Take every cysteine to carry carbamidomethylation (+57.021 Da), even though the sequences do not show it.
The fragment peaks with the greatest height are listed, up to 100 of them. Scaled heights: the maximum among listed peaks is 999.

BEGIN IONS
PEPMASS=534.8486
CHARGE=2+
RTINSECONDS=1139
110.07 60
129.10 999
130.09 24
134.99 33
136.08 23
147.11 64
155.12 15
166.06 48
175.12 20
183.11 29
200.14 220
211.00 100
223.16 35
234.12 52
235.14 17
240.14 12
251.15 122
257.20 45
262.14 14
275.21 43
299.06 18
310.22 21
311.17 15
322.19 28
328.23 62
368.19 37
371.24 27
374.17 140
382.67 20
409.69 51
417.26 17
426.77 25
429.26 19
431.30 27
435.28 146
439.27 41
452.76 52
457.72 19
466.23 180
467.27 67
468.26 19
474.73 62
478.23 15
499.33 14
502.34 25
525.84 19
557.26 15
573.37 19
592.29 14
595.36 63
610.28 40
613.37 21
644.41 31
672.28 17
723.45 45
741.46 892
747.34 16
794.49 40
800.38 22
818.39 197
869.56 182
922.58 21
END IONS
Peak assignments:
mz,ion
129.10,y1-H2O+
130.09,y1-NH3+
147.11,y1+
183.11,b2-NH3+
200.14,b2+
240.14,internal PAA
257.20,y2-H2O+
275.21,y2+
310.22,b3-H2O+
311.17,internal PAAA
328.23,b3+
368.19,internal PAAAG
371.24,y8++
426.77,y9-NH3++
431.30,y4+
435.28,y9++
499.33,y10++
502.34,y5+
525.84,p-H2O++
573.37,y6+
644.41,y7+
741.46,y8+
794.49,b9+
869.56,y9+
922.58,b10+
Call: AKKPAAAGVKK (confidence 99%)
Elemental formula: C48H89N15O12; Calculated mass: 1067.6815 Da; Error: +1.1 ppm; Bonds covered: 9 of 10; Organism: Homo sapiens; Precursor neutral mass: 1067.683 Da; Order not fixed by the main ion series: G8-V9

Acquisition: Species sampled: Homo sapiens. Sample details: strain: HCC1937; material: cells; extract: HLA class I bound peptides (immunoprecipitation); method: Q Exactive. Fragmentation technique: HCD.